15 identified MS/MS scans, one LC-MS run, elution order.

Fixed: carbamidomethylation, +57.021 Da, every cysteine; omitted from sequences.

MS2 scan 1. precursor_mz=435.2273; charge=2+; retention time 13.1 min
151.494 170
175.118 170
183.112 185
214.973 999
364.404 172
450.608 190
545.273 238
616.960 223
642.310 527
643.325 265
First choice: INPGESPR
Est. probability: 90%
Competing matches: none close
Elemental formula: C36H60N12O13 | Monoisotopic mass: 868.4403 Da | Cleavages seen: 3 of 7 | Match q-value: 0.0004 | Order not fixed by the main ion series: I1-N2, G4-P7
Peaks accounted for: y1 at 175.12, y5 at 545.27, y6 at 642.31

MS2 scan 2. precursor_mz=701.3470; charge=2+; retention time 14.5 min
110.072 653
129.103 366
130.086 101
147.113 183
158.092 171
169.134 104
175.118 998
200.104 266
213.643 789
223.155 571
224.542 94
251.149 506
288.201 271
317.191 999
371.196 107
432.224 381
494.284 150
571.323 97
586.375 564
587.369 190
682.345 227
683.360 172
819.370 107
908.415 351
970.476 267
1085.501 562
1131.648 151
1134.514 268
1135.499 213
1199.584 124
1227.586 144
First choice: HISRPTYDDAAR
Est. probability: 90%
Competing matches: none close
Elemental formula: C59H92N20O20 | Monoisotopic mass: 1400.6797 Da | Cleavages seen: 5 of 11 | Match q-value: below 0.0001 | Order not fixed by the main ion series: H1-I2, S3-R4, P5-D8
Peaks accounted for: H immonium at 110.07, y1-NH3 at 158.09, y1 at 175.12, a2 at 223.16, b2 at 251.15, y3 at 317.19, y4 at 432.22, b4 at 494.28, y8 at 908.42, b8 at 970.48, b9 at 1085.50, y10-NH3 at 1134.51, a11 at 1199.58, b11 at 1227.59

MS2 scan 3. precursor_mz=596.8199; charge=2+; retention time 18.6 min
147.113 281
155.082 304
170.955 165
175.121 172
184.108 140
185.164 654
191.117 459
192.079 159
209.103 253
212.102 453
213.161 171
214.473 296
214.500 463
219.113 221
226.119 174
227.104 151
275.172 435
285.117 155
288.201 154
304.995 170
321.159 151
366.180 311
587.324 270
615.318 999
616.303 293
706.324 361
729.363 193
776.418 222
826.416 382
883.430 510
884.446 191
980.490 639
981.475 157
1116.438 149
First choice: IVPGPNPQDGAK
Est. probability: 99%
Competing matches: none close
Elemental formula: C52H85N15O17 | Monoisotopic mass: 1191.6248 Da | Cleavages seen: 7 of 11 | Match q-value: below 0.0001 | Order not fixed by the main ion series: I1-V2, P7-D9, G10-A11
Peaks accounted for: y1 at 147.11, int. PG at 155.08, a2 at 185.16, b2 at 213.16, int. PQ at 226.12, y3 at 275.17, int. PGPN at 366.18, y6 at 615.32, y7 at 729.36, y8 at 826.42, y9 at 883.43, y10 at 980.49

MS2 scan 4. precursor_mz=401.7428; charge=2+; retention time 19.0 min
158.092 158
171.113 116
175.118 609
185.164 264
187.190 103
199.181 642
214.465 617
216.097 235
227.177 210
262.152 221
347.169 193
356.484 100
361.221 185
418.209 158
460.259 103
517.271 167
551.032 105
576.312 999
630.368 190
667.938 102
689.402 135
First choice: LLTNVSR
Est. probability: 98%
Competing matches: none close
Elemental formula: C34H63N11O11 | Monoisotopic mass: 801.4709 Da | Cleavages seen: 5 of 6 | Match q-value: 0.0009 | Order not fixed by the main ion series: T3-N4
Peaks accounted for: y1-NH3 at 158.09, y1 at 175.12, a2 at 199.18, int. TN at 216.10, b2 at 227.18, y2 at 262.15, y3 at 361.22, y5 at 576.31, y6 at 689.40

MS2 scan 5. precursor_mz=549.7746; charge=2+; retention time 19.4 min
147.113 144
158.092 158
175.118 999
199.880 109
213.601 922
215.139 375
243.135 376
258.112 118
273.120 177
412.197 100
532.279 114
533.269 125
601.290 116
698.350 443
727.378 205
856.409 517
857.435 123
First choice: IESAPPEAER
Est. probability: 90%
Competing matches: none close
Elemental formula: C46H75N13O18 | Monoisotopic mass: 1097.5353 Da | Cleavages seen: 4 of 9 | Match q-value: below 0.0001 | Order not fixed by the main ion series: I1-E2, S3-A4, P6-E9
Peaks accounted for: y1-NH3 at 158.09, y1 at 175.12, a2 at 215.14, b2 at 243.14, y5 at 601.29, y6 at 698.35, y8 at 856.41

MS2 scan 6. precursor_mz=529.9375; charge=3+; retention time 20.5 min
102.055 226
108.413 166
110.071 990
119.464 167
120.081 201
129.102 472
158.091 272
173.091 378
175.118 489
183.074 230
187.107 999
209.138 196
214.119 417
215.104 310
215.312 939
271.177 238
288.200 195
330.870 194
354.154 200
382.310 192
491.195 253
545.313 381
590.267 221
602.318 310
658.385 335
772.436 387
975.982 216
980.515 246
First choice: EAGNHVAHNIEQLR
Est. probability: 90%
Competing matches: none close
Elemental formula: C66H106N24O22 | Monoisotopic mass: 1586.7914 Da | Cleavages seen: 6 of 13 | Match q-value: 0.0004 | Order not fixed by the main ion series: E1-V6, A7-H8, E11-Q12
Peaks accounted for: a1 at 102.06, H immonium at 110.07, y1-NH3 at 158.09, a2 at 173.09, y1 at 175.12, b2-H2O at 183.07, y2-NH3 at 271.18, y2 at 288.20, b5-H2O at 491.20, y4 at 545.31, b6-H2O at 590.27, y5 at 658.39, y6 at 772.44, y8 at 980.52

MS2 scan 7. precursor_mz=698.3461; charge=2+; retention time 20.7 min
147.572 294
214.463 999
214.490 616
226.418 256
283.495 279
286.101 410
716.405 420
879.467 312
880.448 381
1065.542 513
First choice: AATSDAYDNALRK
Est. probability: 90%
Competing matches: none close
Elemental formula: C58H94N18O22 | Monoisotopic mass: 1394.6790 Da | Cleavages seen: 3 of 12 | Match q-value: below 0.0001 | Order not fixed by the main ion series: A1-S4, D5-A6, D8-K13
Peaks accounted for: y6 at 716.41, y7 at 879.47, y9 at 1065.54

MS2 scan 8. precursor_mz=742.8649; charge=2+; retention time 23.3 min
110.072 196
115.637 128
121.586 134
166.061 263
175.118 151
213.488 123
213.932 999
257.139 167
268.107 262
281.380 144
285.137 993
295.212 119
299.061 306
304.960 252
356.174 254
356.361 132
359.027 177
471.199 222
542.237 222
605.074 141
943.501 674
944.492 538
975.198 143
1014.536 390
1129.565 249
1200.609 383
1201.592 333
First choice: FHADAPGGGLGGSSVR
Est. probability: 90%
Competing matches: none close
Elemental formula: C63H97N21O21 | Monoisotopic mass: 1483.7168 Da | Cleavages seen: 5 of 15 | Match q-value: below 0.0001 | Order not fixed by the main ion series: F1-H2, P6-V15
Peaks accounted for: H immonium at 110.07, y1 at 175.12, a2 at 257.14, b2 at 285.14, b3 at 356.17, b4 at 471.20, b5 at 542.24, y11 at 943.50, y12 at 1014.54, y13 at 1129.57, y14 at 1200.61

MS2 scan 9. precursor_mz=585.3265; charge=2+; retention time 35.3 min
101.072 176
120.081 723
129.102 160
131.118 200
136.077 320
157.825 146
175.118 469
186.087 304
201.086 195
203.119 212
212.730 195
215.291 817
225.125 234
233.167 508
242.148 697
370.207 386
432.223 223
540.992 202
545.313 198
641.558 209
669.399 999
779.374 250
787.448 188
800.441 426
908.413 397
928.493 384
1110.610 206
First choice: IQQMPLGINR
Est. probability: 90%
Competing matches: none close
Elemental formula: C50H88N16O14S | Monoisotopic mass: 1168.6387 Da | Cleavages seen: 4 of 9 | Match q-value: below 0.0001 | Order not fixed by the main ion series: I1-Q2, P5-N9
Peaks accounted for: Q immonium at 101.07, y1 at 175.12, b2-NH3 at 225.13, b2 at 242.15, b3 at 370.21, y6 at 669.40, y7 at 800.44, y8 at 928.49

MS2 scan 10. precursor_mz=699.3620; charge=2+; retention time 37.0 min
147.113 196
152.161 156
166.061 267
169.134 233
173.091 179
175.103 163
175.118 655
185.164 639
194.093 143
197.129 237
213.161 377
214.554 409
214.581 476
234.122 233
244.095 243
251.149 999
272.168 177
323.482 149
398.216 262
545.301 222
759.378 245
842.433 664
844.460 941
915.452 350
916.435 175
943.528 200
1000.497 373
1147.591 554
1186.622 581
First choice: LHFSAPAEAPTTR
Est. probability: 90%
Competing matches: none close
Elemental formula: C62H96N18O19 | Monoisotopic mass: 1396.7099 Da | Cleavages seen: 5 of 12 | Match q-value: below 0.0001 | Order not fixed by the main ion series: L1-H2, S4-A5, P6-E8, A9-T12
Peaks accounted for: y1 at 175.12, b2 at 251.15, b3 at 398.22, y5 at 545.30, y8 at 842.43, y10 at 1000.50

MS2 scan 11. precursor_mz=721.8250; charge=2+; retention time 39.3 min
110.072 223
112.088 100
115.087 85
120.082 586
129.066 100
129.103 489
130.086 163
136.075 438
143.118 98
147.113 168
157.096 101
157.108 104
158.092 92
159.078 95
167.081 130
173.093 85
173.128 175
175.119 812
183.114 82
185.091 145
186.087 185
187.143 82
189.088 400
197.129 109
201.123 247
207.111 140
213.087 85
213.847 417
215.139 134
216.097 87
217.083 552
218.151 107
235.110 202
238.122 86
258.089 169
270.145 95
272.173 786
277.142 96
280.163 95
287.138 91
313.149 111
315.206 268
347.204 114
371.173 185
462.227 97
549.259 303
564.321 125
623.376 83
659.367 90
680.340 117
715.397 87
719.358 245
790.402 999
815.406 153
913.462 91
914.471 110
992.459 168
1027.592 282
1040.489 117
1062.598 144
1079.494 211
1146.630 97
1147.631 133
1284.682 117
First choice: SEFSSDPEFIER
Est. probability: 99%
Competing matches: none close
Elemental formula: C63H91N15O24 | Monoisotopic mass: 1441.6361 Da | Cleavages seen: 6 of 11 | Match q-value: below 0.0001 | Order not fixed by the main ion series: S1-E2, S5-D6, P7-E8, F9-E11
Peaks accounted for: R-NH3 immonium at 112.09, F immonium at 120.08, y1-H2O at 157.11, y1-NH3 at 158.09, y1 at 175.12, a2 at 189.09, b2 at 217.08, y2-NH3 at 287.14, y4 at 564.32, y6 at 790.40, y8 at 992.46, y9 at 1079.49

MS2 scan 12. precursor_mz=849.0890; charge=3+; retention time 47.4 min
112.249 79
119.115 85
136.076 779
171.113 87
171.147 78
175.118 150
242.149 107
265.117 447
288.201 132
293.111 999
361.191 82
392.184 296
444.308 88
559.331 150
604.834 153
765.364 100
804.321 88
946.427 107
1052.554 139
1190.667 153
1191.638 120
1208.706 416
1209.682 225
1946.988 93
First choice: YEVAAAGGVDTTSDPPIGLGDDLRR
Est. probability: 90%
Competing matches: none close
Elemental formula: C108H173N31O40 | Monoisotopic mass: 2544.2456 Da | Cleavages seen: 6 of 24 | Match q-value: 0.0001 | Order not fixed by the main ion series: Y1-E2, A4-D14, P15-D21, L23-R24
Peaks accounted for: Y immonium at 136.08, int. VA at 171.11, y1 at 175.12, int. VAA at 242.15, a2 at 265.12, b2 at 293.11, b3 at 392.18, y3 at 444.31, y4 at 559.33, y11^2 at 604.83, y11-H2O at 1190.67, y11-NH3 at 1191.64

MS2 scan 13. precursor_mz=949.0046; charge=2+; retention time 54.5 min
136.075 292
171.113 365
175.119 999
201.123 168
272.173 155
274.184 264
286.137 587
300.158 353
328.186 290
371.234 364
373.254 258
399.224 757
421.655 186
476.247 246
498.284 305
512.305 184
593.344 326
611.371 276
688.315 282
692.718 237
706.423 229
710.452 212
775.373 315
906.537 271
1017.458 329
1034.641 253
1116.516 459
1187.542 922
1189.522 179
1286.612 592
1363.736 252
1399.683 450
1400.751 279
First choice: AVDLVLVAVNQSPDVSDR
Est. probability: 99%
Competing matches: none close
Elemental formula: C81H137N23O29 | Monoisotopic mass: 1895.9953 Da | Cleavages seen: 12 of 17 | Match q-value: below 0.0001 | Order not fixed by the main ion series: A1-V2, N10-Q11, P13-D14, V15-D17
Peaks accounted for: b2 at 171.11, y1 at 175.12, b3 at 286.14, int. VDL at 328.19, b4 at 399.22, y4 at 476.25, b5 at 498.28, b6 at 611.37, y6 at 688.32, b7 at 710.45, y7 at 775.37, y9 at 1017.46, y10 at 1116.52, y11 at 1187.54, y12 at 1286.61

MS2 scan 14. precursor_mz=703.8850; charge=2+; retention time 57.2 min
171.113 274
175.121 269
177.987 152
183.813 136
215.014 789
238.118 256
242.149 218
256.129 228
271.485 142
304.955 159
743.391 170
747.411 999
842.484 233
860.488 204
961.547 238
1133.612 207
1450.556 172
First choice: ATTATTLPAFGVTR
Est. probability: 90%
Competing matches: none close
Elemental formula: C62H103N17O20 | Monoisotopic mass: 1405.7565 Da | Cleavages seen: 5 of 13 | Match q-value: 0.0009 | Order not fixed by the main ion series: A1-T3, A4-T5, P8-T13
Peaks accounted for: y1 at 175.12, b3-H2O at 256.13, y7 at 747.41, y8-H2O at 842.48, y8 at 860.49, y9 at 961.55, y11 at 1133.61

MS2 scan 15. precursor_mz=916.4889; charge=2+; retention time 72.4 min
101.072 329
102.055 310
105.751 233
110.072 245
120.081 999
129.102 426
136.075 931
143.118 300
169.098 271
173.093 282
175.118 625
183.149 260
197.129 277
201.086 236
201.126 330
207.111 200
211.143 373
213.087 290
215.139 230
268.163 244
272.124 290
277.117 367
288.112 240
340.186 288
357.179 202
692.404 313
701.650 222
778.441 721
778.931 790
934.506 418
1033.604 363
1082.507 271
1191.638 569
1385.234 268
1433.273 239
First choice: FEPPGIGTVGNAFVSALR
Est. probability: 90%
Competing matches: none close
Elemental formula: C84H130N22O24 | Monoisotopic mass: 1830.9628 Da | Cleavages seen: 5 of 17 | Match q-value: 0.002 | Order not fixed by the main ion series: F1-E2, P3-I6, G7-V9, G10-A12, F13-L17
Peaks accounted for: E immonium at 102.06, F immonium at 120.08, y1 at 175.12, int. PGI at 268.16, b2 at 277.12, y6 at 692.40, y9 at 934.51, y12 at 1191.64

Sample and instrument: Species: Mycobacterium tuberculosis. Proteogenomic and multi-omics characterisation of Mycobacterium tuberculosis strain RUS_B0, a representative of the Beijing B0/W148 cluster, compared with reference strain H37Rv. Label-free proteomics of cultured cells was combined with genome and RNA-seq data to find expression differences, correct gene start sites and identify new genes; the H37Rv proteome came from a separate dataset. The sample: material: cells; medium: Middlebrook 7H9 with OADC; extract: whole-cell lysate, in-gel trypsin digest. The peptides come from proteins digested with trypsin. Instrument = Q Exactive.